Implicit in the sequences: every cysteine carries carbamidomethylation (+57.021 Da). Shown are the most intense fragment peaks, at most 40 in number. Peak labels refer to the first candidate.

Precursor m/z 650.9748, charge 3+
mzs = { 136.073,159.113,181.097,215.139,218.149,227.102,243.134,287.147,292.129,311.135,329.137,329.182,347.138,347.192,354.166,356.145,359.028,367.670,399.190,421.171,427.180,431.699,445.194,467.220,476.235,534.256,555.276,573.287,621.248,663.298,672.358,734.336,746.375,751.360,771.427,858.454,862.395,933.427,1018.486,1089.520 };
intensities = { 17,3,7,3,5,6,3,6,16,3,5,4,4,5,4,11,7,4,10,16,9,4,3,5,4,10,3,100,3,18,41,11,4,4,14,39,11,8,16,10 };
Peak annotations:
y2 +AK: 218.149
y3 +E: 347.192
y4 +E: 476.235
y5 +P: 573.287
y5(2+): 287.147
y6 +V: 672.358
y7 +V: 771.427
y8 +S: 858.454
y9 +C: 1018.486
y10 +A: 1089.520
b2 +YQ: 292.129
b3 +E: 421.171
b4 +I: 534.256
b5 +E: 663.298
b6 +A: 734.336
b7 +Q: 862.395
b8 +A: 933.427
y3-H2O: 329.182
y5-H2O: 555.276
internal EI-CO: 215.139
internal PE: 227.102
internal EI: 243.134
internal CSV: 347.138
internal PEE: 356.145
internal PEEA: 427.180
imm. Y: 136.073
Peptide matches:
1. YQEIEAQACSVVPEEAK: 0.99
Molecular formula: C83H131N21O31S
Protein's organism: Sordaria macrospora
Measured neutral mass: 1949.903 Da

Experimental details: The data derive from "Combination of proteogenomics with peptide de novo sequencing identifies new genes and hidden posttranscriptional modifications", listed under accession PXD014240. Origin (species): Sordaria macrospora. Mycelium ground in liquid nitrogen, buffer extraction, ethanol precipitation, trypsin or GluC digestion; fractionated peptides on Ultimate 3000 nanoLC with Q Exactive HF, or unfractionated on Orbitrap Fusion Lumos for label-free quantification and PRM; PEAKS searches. Enzyme used for proteolysis: trypsin.